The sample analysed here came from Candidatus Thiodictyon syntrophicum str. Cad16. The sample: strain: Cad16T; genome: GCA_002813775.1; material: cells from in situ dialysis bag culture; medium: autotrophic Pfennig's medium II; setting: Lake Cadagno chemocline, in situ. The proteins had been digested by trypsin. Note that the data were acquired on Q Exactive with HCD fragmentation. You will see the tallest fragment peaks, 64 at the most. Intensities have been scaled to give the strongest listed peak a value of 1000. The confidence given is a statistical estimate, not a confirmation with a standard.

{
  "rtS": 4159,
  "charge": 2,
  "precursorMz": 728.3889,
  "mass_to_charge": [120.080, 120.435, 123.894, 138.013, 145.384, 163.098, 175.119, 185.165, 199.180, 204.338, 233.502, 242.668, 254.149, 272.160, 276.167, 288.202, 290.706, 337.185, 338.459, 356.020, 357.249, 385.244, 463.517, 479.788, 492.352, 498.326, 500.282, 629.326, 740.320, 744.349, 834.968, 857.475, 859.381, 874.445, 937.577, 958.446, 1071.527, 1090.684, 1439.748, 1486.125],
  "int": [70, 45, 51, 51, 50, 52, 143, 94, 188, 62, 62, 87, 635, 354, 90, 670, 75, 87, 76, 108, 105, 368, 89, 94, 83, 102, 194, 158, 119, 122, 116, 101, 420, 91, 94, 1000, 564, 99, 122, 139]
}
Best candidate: ASILIVDDEPDIR
Estimated confidence: 99%
Modified residues: none
Molecular formula: C63H106N16O23
Precursor mass error: +1.1 ppm
Share of listed intensity explained: 67%
Bonds covered: 9 of 12
Protein's organism: Candidatus Thiodictyon
Measured neutral mass: 1454.763 Da
Peaks accounted for: 175.119 y1; 288.202 y2; 500.282 y4; 629.326 y5; 744.349 y6; 859.381 y7; 958.446 y8; 1071.527 y9; 272.160 b3; 385.244 b4; 498.326 b5; 254.149 b3-H2O; 357.249 a4